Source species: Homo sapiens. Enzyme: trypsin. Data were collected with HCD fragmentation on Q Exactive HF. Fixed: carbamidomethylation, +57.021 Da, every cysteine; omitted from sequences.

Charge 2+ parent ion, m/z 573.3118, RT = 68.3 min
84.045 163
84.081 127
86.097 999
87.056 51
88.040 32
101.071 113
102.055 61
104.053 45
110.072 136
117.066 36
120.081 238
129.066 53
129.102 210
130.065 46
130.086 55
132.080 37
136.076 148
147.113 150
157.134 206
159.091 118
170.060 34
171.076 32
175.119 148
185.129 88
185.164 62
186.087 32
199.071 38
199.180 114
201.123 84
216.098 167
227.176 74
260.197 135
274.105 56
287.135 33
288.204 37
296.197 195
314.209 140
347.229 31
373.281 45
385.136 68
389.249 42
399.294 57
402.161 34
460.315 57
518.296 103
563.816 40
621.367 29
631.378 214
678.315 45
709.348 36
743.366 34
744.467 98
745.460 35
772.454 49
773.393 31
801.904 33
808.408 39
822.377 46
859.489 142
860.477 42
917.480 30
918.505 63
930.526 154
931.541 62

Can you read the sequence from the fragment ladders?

The precursor is at m/z 573.3118, its charge is 2+, and its neutral mass is 1144.609 Da.

In the y series, reading runs from the C-terminus and begins at water plus a proton (19.018):
y1 175.119: +156.101 = R
y2 288.204: +113.085 = L/I
y3 389.249: +101.045 = T
y4 518.296: +129.047 = E
y5 631.378: +113.082 = L/I
y6 744.467: +113.089 = L/I
y7 859.489: +115.022 = D
y8 930.526: +71.037 = A
Delta mass, final y ion to intact peptide (MH+): 215.09 = a gap, perhaps N + T, or Q + S

b ladder as read from the N-terminus, with a proton (1.007) as the base:
b2 216.098: +215.091 = a gap, perhaps N + T, or Q + S
b3 287.135: +71.037 = A
b4 402.161: +115.026 = D

These singly charged ions give only part of the sequence: (215.091 Da)ADLLETLR. Read L as L or I.

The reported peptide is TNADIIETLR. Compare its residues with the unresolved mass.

- TN: calculated 215.091, observed 215.091
Calculated mass 1144.609 Da; observed 1144.609 Da.

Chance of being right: 0.99
Labelled peaks:
| m/z | ion |
|---|---|
| 84.045 | imm E-H2O |
| 86.097 | imm L/I |
| 87.056 | imm N |
| 88.040 | imm D |
| 102.055 | imm E |
| 175.119 | y1 |
| 199.071 | b2-NH3 |
| 216.098 | b2 |
| 287.135 | b3 |
| 288.204 | y2 |
| 385.136 | b4-NH3 |
| 389.249 | y3 |
| 402.161 | b4 |
| 518.296 | y4 |
| 631.378 | y5 |
| 744.467 | y6 |
| 859.489 | y7 |
| 930.526 | y8 |